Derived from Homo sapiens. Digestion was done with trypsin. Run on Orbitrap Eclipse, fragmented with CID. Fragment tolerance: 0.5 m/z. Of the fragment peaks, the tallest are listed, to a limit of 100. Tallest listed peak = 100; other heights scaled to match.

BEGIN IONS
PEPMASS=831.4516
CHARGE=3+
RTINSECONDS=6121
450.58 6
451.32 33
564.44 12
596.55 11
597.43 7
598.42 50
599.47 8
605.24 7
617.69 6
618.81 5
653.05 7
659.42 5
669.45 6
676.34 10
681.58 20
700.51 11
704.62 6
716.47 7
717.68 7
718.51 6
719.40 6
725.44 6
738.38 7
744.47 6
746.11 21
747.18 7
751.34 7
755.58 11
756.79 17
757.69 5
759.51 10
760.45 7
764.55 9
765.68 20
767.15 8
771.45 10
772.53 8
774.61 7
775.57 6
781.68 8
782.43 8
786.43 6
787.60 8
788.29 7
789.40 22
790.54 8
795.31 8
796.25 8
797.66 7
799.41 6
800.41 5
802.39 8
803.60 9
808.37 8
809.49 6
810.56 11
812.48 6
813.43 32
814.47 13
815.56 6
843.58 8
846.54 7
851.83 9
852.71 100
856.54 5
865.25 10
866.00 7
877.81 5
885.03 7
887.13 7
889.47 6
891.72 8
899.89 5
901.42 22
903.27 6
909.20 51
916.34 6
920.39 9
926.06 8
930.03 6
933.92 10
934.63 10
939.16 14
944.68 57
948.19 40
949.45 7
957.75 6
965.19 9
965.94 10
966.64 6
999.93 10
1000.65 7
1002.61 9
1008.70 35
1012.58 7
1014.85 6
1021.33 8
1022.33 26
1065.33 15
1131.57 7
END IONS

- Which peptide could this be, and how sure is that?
  TDM[Oxidation]IQALGGVEGILEHTLFK[TMTpro], very strong, 99%

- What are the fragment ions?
  451.32 -> y1, 598.42 -> y2, 812.48 -> y4, 596.55 -> y7^2+, 681.58 -> y9^2+, 746.11 -> y10^2+, 852.71 -> y13^2+, 909.20 -> y14^2+, 944.68 -> y15^2+, 1008.70 -> y16^2+, 1065.33 -> y17^2+, 605.24 -> b5, 676.34 -> b6, 789.40 -> b7, 846.54 -> b8, 1002.61 -> b10, 1131.57 -> b11, 948.19 -> b18^2+, 771.45 -> b7-H2O, 939.16 -> b18-H2O^2+, 599.47 -> y2 13C, 790.54 -> b7 13C

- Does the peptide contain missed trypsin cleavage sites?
  Count: 0.